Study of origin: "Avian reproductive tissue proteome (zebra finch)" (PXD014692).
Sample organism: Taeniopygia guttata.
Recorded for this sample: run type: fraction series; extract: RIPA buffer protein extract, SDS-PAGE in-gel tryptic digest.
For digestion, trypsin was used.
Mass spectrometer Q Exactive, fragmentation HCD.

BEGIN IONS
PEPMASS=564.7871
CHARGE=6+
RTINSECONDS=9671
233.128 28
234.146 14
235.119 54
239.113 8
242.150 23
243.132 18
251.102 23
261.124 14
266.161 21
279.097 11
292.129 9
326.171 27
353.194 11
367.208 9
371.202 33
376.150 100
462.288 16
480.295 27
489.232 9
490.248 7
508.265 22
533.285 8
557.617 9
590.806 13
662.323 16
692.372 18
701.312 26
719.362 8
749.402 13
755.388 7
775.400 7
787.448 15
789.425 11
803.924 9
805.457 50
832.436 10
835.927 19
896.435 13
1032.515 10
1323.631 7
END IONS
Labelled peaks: PY-CO internal = 233.128 | y2 = 234.146 | PH internal = 235.119 | HT internal = 239.113 | QL internal = 242.150 | LE internal = 243.132 | YD-CO internal = 251.102 | PY internal = 261.124 | b2 = 266.161 | YD internal = 279.097 | YGA internal = 292.129 | LPD internal = 326.171 | y3-H2O = 353.194 | b3 = 367.208 | y3 = 371.202 | PYD internal = 376.150 | b4-H2O = 462.288 | b4 = 480.295 | DLPY internal = 489.232 | y4-H2O = 490.248 | y4 = 508.265 | b9 2+ = 533.285 | y14 3+ = 557.617 | b10 2+ = 590.806 | y11 2+ = 662.323 | b6 = 692.372 | PDLPYD internal = 701.312 | y6 = 749.402 | b7-H2O = 787.448 | y14-CH4SO 2+ = 803.924 | b7 = 805.457 | y7-CH4SO = 832.436 | y14 2+ = 835.927 | y7 = 896.435 | y11 = 1323.631
Top candidate: KHTLPDLPYDYGALEPHINAEIM[Oxidation]QLHHSK
Est. probability: 99%
Chemical formula: C152H231N41O45S; Monoisotopic mass: 3382.6768 Da; Precursor mass error: +0.6 ppm; Backbone bonds with an ion: 14 of 28; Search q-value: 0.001; Neutral mass: 3382.679 Da